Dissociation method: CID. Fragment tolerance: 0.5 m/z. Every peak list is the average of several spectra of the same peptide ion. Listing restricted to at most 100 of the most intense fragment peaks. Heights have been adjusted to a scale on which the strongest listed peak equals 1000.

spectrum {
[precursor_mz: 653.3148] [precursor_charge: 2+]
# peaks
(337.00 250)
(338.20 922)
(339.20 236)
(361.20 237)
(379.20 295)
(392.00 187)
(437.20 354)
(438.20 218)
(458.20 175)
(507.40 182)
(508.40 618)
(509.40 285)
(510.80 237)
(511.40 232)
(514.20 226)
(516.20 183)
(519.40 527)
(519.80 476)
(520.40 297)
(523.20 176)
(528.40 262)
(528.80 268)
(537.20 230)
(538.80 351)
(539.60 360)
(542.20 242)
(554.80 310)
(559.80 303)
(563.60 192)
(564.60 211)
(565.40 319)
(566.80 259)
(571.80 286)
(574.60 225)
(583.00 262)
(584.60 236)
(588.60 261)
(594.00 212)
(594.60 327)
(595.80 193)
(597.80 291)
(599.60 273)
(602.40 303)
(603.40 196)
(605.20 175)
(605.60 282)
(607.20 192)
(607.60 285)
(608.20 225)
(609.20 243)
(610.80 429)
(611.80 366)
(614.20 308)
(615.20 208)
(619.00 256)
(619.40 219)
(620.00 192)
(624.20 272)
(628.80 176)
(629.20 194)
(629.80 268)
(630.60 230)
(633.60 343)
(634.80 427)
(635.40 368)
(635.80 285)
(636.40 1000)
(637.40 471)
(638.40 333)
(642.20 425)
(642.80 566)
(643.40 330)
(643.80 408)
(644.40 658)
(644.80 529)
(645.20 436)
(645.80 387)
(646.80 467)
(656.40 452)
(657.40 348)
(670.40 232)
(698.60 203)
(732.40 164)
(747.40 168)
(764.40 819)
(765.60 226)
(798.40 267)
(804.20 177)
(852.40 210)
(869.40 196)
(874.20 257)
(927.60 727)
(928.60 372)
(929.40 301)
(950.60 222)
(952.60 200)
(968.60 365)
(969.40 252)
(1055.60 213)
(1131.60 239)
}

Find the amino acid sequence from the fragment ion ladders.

The precursor is at m/z 653.3148, its charge is 2+, and its neutral mass is 1304.615 Da.

From a start of water plus a proton (19.018), the y ions read from the C-terminal end:
y2 338.20: +319.18 = a gap that may be R + Y (this step gives no order)
y3 437.20: +99.00 = V
y4 508.40: +71.20 = A
y5 636.40: +128.00 = K/Q
y6 764.40: +128.00 = K/Q
y7 927.60: +163.20 = Y
y8 1055.60: +128.00 = K/Q
Mass difference, last y ion to MH+: 250.02 = a gap that may be C + F, or C + M(+15.99), or H + L/I, or S + Y (this step gives no order)

b series, N-terminal end first, starting from the mass of a proton (1.007):
b(n) 379.20: +378.19 = a stretch that the mass alone does not identify
b(n) 542.20: +163.00 = Y
b(n) 670.40: +128.20 = K/Q
b(n) 798.40: +128.00 = K/Q
b(n) 869.40: +71.00 = A
b(n) 968.60: +99.20 = V
b(n) 1131.60: +163.00 = Y
Last b ion to whole peptide (MH+, less water): 156.01 = R

Together the steps give [250.02](K/Q)Y(K/Q)(K/Q)AVYR, with each open stretch written as its mass.

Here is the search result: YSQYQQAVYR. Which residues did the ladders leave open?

250.02 = YS (calculated 250.095)
The peptide's calculated mass is 1304.615 Da.

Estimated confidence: 0.99
Interpreted peaks: 338.20 = y2+, 437.20 = y3+, 508.40 = y4+, 636.40 = y5+, 764.40 = y6+, 927.60 = y7+, 1055.60 = y8+, 379.20 = b3+, 542.20 = b4+, 670.40 = b5+, 798.40 = b6+, 869.40 = b7+, 968.60 = b8+, 1131.60 = b9+, 361.20 = b3-H2O+, 852.40 = b7-NH3+, 514.20 = a4+, 644.40 = prec-H2O++, 509.40 = y4+ iso1, 637.40 = y5+ iso1, 765.60 = y6+ iso1, 928.60 = y7+ iso1, 969.40 = b8+ iso1